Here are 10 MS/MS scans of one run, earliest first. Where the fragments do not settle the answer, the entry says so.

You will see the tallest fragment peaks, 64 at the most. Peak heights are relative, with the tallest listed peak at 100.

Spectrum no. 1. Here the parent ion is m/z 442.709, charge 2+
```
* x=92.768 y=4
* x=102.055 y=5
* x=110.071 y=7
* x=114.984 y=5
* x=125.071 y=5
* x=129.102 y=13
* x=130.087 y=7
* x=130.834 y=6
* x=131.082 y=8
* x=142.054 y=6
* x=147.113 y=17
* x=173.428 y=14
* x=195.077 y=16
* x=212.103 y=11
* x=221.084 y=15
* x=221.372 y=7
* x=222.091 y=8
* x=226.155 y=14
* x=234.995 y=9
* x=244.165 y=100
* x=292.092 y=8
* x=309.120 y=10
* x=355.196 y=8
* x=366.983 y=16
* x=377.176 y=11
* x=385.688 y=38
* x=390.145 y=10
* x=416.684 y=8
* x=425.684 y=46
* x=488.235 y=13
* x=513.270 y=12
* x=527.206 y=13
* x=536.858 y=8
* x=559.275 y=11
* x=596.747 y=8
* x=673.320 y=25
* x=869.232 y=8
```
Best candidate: NPNAS[Formyl]EPK
Match probability: 0.90
Molecular formula: C36H57N11O15
Intensity explained: 59%
Fragment matches: y1 (147.113), y2 (244.165), y4 (488.235), y5 (559.275), y6 (673.320), y7(2+) (385.688), b2 (212.103), y1-18 (129.102), y1-17 (130.087), y2-18 (226.155), y3-18 (355.196), y7-17(2+) (377.176), b2-17 (195.077), b3-17 (309.120), int PNAS[Formyl]E (527.206), E immonium (102.055)

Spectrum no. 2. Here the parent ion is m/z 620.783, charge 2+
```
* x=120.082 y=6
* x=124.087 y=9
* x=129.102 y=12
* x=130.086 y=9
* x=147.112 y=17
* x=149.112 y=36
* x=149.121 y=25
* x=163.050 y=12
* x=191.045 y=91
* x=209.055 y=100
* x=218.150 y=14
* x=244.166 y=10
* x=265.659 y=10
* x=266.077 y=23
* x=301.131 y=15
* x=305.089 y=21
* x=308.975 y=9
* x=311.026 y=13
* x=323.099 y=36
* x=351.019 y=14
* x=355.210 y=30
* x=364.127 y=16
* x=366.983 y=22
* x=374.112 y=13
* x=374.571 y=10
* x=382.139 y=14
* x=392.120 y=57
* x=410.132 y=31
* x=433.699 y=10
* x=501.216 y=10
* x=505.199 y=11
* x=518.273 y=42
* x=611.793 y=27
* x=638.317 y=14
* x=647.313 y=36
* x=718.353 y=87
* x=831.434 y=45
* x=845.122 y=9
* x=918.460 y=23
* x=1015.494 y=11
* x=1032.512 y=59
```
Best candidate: EGGGSLAEYHAK with a sodium ion in place of a proton (+21.982 Da) (unlocalised)
Match probability: 0.90
Fragment matches: y1 (147.112), y2 (218.150), y3 (355.210), y4 (518.273), y5 (647.313), y6 (718.353), y7 (831.434), y8 (918.460), y10 (1032.512), b2 (209.055), b3 (266.077), b4 (323.099), b5 (410.132), y1-18 (129.102), y1-17 (130.086), y10-17 (1015.494), b2-18 (191.045), b4-18 (305.089), b5-18 (392.120), b6-18 (505.199), int YH (301.131)

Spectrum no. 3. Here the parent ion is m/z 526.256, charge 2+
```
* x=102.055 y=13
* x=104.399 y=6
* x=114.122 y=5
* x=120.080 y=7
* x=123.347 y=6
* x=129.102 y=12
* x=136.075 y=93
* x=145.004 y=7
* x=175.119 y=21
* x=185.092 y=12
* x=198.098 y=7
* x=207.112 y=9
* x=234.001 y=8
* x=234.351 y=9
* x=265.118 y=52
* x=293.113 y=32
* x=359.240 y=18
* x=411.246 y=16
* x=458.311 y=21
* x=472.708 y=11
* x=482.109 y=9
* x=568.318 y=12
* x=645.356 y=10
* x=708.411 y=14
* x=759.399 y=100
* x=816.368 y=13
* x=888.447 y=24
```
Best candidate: YENEVT[Formyl]LR
Match probability: 0.85
Molecular formula: C45H70N12O17
Intensity explained: 63%
Fragment matches: y1 (175.119), y5 (645.356), y6 (759.399), y7 (888.447), b2 (293.113), a2 (265.118), E immonium (102.055), Y immonium (136.075)

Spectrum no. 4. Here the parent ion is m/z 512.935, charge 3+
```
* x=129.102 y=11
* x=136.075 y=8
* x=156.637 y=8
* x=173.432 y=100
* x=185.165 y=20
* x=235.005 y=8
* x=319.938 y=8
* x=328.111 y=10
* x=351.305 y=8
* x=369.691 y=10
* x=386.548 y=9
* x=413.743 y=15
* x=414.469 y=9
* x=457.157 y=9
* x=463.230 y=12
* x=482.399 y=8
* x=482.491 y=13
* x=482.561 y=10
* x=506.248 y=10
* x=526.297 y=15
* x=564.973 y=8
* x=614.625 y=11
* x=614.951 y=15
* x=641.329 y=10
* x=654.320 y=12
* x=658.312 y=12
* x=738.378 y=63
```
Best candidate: VLQEDTLPDLHT[Formyl]K
Match probability: 0.35
Fragment matches: y4 (526.297), y5 (641.329), y6 (738.378), y6(2+) (369.691), y1-18 (129.102), y11-17(2+) (654.320), a2 (185.165), int PDLH (463.230)

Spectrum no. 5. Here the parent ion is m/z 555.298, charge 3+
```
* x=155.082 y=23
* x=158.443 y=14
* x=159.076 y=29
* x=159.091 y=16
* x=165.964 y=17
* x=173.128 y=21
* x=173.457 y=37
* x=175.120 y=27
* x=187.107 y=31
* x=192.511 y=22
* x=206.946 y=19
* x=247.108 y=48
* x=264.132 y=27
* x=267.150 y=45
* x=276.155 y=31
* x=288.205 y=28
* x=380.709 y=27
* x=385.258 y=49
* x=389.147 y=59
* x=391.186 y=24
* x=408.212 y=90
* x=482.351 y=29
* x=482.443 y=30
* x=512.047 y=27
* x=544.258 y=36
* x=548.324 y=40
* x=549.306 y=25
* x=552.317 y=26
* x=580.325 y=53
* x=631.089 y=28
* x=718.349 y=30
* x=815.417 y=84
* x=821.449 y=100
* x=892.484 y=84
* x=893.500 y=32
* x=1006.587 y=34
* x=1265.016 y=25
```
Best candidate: QYNVGPLASK[Carboxymethyl]YPLR
Match probability: 0.75
Fragment matches: y1 (175.120), y2 (288.205), y3 (385.258), y4 (548.324), y6 (821.449), y7 (892.484), y10(2+) (580.325), b3-17 (389.147), b5-18 (544.258), a2 (264.132), p-18(3+) (549.306)

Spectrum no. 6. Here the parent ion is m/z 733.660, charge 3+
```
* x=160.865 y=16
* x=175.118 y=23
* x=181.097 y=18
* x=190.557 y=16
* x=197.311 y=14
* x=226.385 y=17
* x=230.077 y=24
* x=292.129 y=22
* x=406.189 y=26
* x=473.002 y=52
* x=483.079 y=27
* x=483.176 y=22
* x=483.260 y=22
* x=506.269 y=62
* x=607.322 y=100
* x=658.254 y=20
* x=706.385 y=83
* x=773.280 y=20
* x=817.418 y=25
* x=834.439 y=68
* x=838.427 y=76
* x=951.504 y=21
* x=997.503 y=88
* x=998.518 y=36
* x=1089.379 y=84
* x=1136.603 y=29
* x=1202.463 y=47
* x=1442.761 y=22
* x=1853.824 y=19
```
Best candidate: C[Carboxymethyl]PN[Deamidated]GQVDSNDIYQVTPAYR
Match probability: 0.90
Molecular formula: C93H139N25O35S
Intensity explained: 61%
Fragment matches: y1 (175.118), y4 (506.269), y5 (607.322), y6 (706.385), y7 (834.439), y8 (997.503), b6 (658.254), b7 (773.280), b10 (1089.379), b11 (1202.463), y7-17 (817.418), int ND (230.077), int YQ (292.129)

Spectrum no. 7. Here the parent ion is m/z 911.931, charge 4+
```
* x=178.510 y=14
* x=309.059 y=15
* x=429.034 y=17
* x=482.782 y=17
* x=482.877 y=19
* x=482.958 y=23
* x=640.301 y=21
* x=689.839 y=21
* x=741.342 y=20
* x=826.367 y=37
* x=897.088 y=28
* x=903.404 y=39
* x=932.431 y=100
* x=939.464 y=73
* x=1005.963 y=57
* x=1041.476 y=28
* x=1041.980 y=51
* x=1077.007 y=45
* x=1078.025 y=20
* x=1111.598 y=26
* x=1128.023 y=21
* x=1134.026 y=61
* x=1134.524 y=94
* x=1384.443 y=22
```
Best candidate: GNDGRPTQLPNEVNAAFPLERPDWDYT[Formyl]TTEGR
Match probability: 0.10
Other possibilities: GNDGRPTQLPNEVNAAFPLERPDWDYTT[Formyl]TEGR, probability 0.10; GNDGRPTQLPNEVNAAFPLERPDWDYTTT[Formyl]EGR, probability 0.10
Fragment matches for the first candidate: y15(2+) (932.431), y16(2+) (1005.963), y17(2+) (1041.476), y18(2+) (1077.007), y19(2+) (1134.026), b8 (826.367), b9 (939.464), b12(2+) (640.301), b13(2+) (689.839), y17(2+) iso1 (1041.980), y19(2+) iso1 (1134.524)

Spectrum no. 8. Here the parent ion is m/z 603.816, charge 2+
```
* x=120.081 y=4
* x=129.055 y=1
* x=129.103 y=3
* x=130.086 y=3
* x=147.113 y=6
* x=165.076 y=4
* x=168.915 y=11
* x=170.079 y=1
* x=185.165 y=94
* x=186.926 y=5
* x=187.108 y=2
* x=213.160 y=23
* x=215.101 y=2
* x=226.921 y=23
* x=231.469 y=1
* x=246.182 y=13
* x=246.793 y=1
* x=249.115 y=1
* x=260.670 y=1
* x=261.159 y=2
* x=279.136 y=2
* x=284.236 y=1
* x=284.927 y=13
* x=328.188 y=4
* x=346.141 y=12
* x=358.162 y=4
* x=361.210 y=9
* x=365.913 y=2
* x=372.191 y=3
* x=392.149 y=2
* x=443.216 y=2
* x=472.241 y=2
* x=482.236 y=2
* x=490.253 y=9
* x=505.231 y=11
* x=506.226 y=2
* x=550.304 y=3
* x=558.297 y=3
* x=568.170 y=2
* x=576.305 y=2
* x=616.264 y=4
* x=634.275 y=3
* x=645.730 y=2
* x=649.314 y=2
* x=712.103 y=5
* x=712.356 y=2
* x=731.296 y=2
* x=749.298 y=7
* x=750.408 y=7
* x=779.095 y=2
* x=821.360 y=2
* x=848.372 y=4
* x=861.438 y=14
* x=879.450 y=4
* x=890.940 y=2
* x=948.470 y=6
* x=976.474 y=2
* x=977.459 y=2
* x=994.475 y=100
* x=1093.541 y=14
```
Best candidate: LVDT[Formyl]FLEDVK
Match probability: 0.90
Molecular formula: C55H87N11O19
Intensity explained: 70%
Fragment matches: y1 (147.113), y2 (246.182), y3 (361.210), y4 (490.253), y6 (750.408), y7 (879.450), y8 (994.475), y9 (1093.541), b2 (213.160), b3 (328.188), y1-18 (129.103), y1-17 (130.086), y4-18 (472.241), y7-18 (861.438), y8-18 (976.474), y8-17 (977.459), a2 (185.165), int VD-28 (187.108), int VD (215.101), int FL (261.159), int LED (358.162), int DT[Formyl]F (392.149), int DT[Formyl]FL (505.231), F immonium (120.081)

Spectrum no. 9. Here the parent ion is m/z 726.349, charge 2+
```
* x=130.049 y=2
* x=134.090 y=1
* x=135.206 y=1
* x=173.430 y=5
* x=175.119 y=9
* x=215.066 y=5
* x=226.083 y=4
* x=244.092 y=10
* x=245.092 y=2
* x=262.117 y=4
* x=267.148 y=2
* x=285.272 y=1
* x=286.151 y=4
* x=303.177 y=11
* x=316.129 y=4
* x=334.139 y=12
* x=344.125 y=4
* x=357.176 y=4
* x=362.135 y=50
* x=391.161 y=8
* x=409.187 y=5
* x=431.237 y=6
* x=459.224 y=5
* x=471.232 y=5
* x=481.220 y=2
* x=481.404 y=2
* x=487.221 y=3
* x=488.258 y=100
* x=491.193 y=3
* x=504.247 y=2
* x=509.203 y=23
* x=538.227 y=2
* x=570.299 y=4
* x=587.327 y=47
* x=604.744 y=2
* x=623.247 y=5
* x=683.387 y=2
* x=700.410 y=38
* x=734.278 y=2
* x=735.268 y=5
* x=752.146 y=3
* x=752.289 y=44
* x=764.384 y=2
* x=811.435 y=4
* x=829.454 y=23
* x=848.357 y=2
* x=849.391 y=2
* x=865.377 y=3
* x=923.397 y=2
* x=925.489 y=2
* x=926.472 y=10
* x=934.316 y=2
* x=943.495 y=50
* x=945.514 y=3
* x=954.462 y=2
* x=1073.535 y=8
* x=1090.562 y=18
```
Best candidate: [Formyl]-GEFFNELVGQQR
Match probability: 0.90
Molecular formula: C64H94N18O21
Intensity explained: 92%
Fragment matches: y1 (175.119), y2 (303.177), y3 (431.237), y4 (488.258), y5 (587.327), y6 (700.410), y7 (829.454), y8 (943.495), y9 (1090.562), b2 (215.066), b3 (362.135), b4 (509.203), b5 (623.247), b6 (752.289), b7 (865.377), y2-17 (286.151), y4-17 (471.232), y5-17 (570.299), y6-17 (683.387), y7-18 (811.435), y8-18 (925.489), y8-17 (926.472), y9-17 (1073.535), b3-18 (344.125), b4-18 (491.193), b6-18 (734.278), b6-17 (735.268), a3 (334.139), int NE-18 (226.083), int NE (244.092), int FN (262.117), int NEL (357.176), int FNE (391.161), int FFN (409.187), int FNEL (504.247), int EFFN (538.227)

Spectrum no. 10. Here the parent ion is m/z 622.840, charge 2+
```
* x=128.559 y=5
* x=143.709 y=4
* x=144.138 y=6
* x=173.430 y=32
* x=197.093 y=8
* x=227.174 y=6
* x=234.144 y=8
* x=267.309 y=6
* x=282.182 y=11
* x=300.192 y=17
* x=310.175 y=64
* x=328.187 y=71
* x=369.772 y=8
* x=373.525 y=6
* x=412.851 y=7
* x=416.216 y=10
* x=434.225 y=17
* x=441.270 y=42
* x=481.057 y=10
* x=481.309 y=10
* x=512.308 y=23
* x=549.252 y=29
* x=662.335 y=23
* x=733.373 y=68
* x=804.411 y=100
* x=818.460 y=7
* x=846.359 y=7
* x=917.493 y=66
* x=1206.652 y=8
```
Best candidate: [Formyl]-VSILAAIDEASK
Match probability: 0.90
Molecular formula: C54H93N13O20
Intensity explained: 81%
Fragment matches: y2 (234.144), y4 (434.225), y5 (549.252), y6 (662.335), y7 (733.373), y8 (804.411), y9 (917.493), b3 (328.187), b4 (441.270), b5 (512.308), y4-18 (416.216), b2-18 (197.093), b3-18 (310.175), a3 (300.192), int IL (227.174)

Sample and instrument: This sample is of Mus musculus origin. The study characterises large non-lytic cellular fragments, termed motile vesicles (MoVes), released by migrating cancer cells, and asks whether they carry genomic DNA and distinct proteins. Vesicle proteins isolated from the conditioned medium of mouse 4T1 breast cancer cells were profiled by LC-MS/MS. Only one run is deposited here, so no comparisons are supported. EV proteins from 200 ml conditioned medium; 20 µg in-gel stacking, DTT reduction, alkylation, trypsin; C18 nanoLC 3 h gradient; Orbitrap Fusion DDA, MS1 120k, HCD 15k, top speed. Peptides were generated by digestion with trypsin. What were the spectra measured on? Orbitrap Fusion.